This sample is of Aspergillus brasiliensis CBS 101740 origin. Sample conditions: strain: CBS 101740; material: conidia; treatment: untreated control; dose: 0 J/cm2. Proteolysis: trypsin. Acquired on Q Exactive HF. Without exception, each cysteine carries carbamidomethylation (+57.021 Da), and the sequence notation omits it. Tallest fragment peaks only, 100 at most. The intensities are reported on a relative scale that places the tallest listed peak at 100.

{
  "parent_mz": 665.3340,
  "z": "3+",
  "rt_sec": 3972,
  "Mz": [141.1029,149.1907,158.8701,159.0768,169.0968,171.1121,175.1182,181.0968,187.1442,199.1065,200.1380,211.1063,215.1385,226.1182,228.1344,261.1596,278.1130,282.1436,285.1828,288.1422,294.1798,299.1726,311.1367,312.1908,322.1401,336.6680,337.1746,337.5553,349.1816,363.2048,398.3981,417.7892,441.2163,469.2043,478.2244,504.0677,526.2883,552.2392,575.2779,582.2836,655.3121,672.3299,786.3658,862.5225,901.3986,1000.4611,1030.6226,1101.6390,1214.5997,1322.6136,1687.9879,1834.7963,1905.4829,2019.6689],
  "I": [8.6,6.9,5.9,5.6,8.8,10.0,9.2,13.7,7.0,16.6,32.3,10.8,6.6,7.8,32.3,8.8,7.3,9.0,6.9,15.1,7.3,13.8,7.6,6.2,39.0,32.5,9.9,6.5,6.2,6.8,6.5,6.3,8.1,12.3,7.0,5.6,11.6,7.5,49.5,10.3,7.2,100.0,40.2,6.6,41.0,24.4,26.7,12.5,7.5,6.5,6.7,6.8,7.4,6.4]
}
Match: TGYFITPTIVDNPPESSR
Match confidence: 99%
Molecular formula: C89H136N22O30
Precursor mass error: +0.5 ppm
Backbone bonds with an ion: 13 of 17
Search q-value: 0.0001
Protein's organism: Aspergillus brasiliensis
Observed mass: 1992.980 Da
Assigned peaks: y1 +R 175.1182, y3 +SS 349.1816, y4 +E 478.2244, y5 +P 575.2779, y5++ 288.1422, y6 +P 672.3299, y6++ 336.6680, y7 +N 786.3658, y8 +D 901.3986, y9 +V 1000.4611, y11 +TI 1214.5997, b2 +TG 159.0768, b3 +Y 322.1401, b4 +F 469.2043, b5 +I 582.2836, int(TP-CO) 171.1121, int(TP-H2O) 181.0968, int(IT-CO) 187.1442, int(TP) 199.1065, int(IT) 215.1385, int(FI) 261.1596, int(ITP-H2O) 294.1798, int(YF) 311.1367, int(ITP) 312.1908, int(PTIVD) 526.2883